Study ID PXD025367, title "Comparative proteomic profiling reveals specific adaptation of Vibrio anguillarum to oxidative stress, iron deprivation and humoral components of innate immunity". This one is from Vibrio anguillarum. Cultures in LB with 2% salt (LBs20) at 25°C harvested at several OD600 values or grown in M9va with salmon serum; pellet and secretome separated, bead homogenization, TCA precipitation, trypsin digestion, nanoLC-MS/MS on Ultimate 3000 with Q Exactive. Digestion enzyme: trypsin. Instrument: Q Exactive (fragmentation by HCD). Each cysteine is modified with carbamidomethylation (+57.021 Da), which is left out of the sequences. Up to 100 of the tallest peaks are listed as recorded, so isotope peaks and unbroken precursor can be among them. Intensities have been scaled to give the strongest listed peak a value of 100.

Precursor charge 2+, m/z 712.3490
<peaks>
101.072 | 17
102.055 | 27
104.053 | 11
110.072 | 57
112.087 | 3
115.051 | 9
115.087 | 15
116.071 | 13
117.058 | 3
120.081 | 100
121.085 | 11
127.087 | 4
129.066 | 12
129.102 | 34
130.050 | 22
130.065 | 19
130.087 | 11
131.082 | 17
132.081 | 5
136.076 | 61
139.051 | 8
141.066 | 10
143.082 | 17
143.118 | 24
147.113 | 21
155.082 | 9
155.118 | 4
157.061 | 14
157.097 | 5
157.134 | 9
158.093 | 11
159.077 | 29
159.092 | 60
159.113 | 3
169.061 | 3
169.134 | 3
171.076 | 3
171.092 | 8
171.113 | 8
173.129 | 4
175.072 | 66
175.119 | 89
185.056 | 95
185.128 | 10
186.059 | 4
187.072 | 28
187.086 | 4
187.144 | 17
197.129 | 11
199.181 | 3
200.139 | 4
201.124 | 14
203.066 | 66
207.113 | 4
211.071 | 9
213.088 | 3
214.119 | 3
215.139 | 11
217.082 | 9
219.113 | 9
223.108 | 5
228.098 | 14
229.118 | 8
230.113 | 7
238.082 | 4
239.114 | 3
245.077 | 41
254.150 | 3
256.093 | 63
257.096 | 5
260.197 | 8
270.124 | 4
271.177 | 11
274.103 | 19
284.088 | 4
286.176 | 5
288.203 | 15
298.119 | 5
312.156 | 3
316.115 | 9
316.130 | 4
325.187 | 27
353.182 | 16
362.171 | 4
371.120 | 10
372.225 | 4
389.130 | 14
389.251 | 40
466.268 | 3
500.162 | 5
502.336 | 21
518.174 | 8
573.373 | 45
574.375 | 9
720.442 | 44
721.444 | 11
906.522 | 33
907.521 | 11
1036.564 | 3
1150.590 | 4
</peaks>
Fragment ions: 175.119: y1 +R, 288.203: y2 +I, 389.251: y3 +T, 502.336: y4 +L, 573.373: y5 +A, 720.442: y6 +F, 906.522: y7 +W, 1150.590: y9 +DE, 203.066: b2 +DS, 274.103: b3 +A, 389.130: b4 +D, 518.174: b5 +E, 158.093: y1-NH3, 271.177: y2-NH3, 372.225: y3-NH3, 185.056: b2-H2O, 256.093: b3-H2O, 371.120: b4-H2O, 500.162: b5-H2O, 175.072: a2, 131.082: int. SA-CO, 141.066: int. SA-H2O, 157.134: int. AL-CO, 159.077: int. SA, 185.128: int. AL, 187.072: int. AD, 187.144: int. LT-CO, 197.129: int. LT-H2O, 215.139: int. LT, 217.082: int. DE-CO, 219.113: int. FA, 245.077: int. DE, 286.176: int. ALT, 298.119: int. EW-H2O, 316.115: int. ADE, 316.130: int. EW, 102.055: imm E, 112.087: imm R-NH3, 120.081: imm F, 159.092: imm W, 121.085: imm F 13C, 186.059: b2-H2O 13C, 257.096: b3-H2O 13C, 574.375: y5 13C, 721.444: y6 13C, 907.521: y7 13C
Possible identities:
1. DSADEWFALTIR [0.99]
Calculated monoisotopic mass: 1422.6779 Da
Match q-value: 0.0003
Neutral mass: 1422.683 Da
Residues the ladder does not order: D1-S2